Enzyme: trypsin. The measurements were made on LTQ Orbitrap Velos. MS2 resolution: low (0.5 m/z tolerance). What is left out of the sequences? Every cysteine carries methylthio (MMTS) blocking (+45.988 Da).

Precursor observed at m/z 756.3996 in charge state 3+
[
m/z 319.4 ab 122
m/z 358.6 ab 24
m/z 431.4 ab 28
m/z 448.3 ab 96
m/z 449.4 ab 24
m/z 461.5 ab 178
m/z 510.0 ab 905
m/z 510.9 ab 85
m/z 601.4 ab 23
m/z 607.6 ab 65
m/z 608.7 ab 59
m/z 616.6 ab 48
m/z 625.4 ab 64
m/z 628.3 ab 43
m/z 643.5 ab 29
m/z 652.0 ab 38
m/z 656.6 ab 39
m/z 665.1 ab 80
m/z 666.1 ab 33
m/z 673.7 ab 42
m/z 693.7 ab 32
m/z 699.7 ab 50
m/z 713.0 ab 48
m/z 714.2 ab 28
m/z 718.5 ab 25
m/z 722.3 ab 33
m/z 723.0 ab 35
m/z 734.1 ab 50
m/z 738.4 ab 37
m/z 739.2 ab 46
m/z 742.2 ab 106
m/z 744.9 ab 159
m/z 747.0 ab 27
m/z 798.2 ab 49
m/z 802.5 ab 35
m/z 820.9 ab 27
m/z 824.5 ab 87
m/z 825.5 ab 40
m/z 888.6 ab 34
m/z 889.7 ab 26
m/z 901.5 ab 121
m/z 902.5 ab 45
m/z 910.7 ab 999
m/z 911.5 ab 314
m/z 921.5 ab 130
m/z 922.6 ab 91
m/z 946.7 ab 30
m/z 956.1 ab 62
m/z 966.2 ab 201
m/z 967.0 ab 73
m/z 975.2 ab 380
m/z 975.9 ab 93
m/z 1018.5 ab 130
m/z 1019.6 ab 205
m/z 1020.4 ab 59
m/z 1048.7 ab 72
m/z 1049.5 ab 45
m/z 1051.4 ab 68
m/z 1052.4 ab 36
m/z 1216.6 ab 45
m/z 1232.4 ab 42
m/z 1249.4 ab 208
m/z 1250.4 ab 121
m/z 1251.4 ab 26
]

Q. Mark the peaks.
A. 910.7 y18++ | 510.0 y10++ | 975.2 y19++ | 1249.4 b12 | 966.2 y19-H2O++ | 461.5 y9++ | 1018.5 y10 | 921.5 y9 | 901.5 y18-H2O++ | 1250.4 b12 isotope | 448.3 b4 | 922.6 y9 isotope | 824.5 y8 | 1048.7 y20++ | 1051.4 b10 | 625.4 b12++ | 734.1 y14++ | 798.2 y16++ | 1216.6 y12 | 628.3 y6 | 825.5 y8 isotope | 1052.4 b10 isotope | 722.3 b14++ | 449.4 b4 isotope

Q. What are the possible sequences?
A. NGFEPQGAHLPTPPPVPEAIAK - 99%

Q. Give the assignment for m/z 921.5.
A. The peak at m/z 921.5 is assigned to y9, which represents the last 9 residues (PPVPEAIAK), charge 1+.